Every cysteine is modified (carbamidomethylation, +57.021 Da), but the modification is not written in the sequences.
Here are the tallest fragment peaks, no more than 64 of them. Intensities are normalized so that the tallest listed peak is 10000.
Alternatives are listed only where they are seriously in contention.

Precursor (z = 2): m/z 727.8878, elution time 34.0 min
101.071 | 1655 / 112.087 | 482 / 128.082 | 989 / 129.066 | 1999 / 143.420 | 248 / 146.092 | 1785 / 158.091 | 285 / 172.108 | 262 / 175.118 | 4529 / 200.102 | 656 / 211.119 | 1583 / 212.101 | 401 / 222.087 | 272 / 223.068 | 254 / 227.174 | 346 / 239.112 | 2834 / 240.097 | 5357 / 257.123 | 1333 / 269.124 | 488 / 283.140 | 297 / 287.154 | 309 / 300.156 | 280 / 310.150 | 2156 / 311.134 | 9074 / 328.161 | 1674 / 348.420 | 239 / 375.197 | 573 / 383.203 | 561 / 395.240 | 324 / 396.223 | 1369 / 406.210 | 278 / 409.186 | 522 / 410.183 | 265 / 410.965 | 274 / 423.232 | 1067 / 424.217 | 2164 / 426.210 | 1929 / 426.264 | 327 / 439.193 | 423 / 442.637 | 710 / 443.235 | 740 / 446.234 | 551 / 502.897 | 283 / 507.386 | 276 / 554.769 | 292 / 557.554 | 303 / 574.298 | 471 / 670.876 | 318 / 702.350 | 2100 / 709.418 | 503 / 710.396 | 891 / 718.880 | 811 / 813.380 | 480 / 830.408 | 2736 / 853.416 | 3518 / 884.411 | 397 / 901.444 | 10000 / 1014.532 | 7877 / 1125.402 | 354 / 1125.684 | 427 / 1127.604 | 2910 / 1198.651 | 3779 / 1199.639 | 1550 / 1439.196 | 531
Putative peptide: QQALLAQQQAAER
Confidence: firm, 99%
Lower-ranked matches: none
Modified residues: none
Theoretical neutral mass: 1453.7637 Da
Error: -1.8 ppm
Share of listed intensity explained: 72%
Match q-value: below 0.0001
From protein: Tetratricopeptide repeat protein (HMPREF9195_01050, A0AA87TGN9)
Observed mass: 1453.761 Da
Order taken from the database: A11-E12
Labelled peaks: 175.118 (y1), 375.197 (y3), 446.234 (y4), 574.298 (y5), 702.350 (y6), 830.408 (y7), 901.444 (y8), 1014.532 (y9), 1127.604 (y10), 1198.651 (y11), 257.123 (b2), 328.161 (b3), 158.091 (y1-NH3), 813.380 (y7-NH3), 884.411 (y8-NH3), 239.112 (b2-H2O), 240.097 (b2-NH3), 310.150 (b3-H2O), 311.134 (b3-NH3), 423.232 (b4-H2O), 424.217 (b4-NH3), 101.071 (a1), 718.880 (prec-H2O++), 172.108 (QA-CO internal), 200.102 (QA internal), 227.174 (LL internal), 112.087 (immonium R-NH3)

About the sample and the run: Conditions of this sample: material: cell pellet. For digestion, trypsin was used. The instrument was Q Exactive.